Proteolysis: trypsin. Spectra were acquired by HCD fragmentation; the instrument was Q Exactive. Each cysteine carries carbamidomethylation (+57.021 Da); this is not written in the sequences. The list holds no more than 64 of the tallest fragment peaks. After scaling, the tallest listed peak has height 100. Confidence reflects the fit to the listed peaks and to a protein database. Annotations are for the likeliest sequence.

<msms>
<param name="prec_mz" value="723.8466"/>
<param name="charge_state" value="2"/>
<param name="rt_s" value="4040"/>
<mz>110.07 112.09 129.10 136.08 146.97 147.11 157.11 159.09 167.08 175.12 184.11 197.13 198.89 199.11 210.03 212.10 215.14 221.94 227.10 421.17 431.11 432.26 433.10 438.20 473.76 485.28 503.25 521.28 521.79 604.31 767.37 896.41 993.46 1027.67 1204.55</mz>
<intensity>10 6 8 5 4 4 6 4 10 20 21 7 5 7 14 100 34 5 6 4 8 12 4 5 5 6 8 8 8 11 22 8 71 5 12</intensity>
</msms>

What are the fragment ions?
immonium R-NH3 = 112.09 | immonium Y = 136.08 | y1-H2O = 157.11 | y1 = 175.12 | PN-CO internal = 184.11 | PE-CO internal = 199.11 | PN internal = 212.10 | a2 = 215.14 | PE internal = 227.10 | PNPE internal = 438.20 | y4 = 503.25 | y5 = 604.31 | y6 = 767.37 | y7 = 896.41 | y8 = 993.46

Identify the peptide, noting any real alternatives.
EIPNPEYTAQER
Estimated probability: 0.99
Lower-ranked matches: none found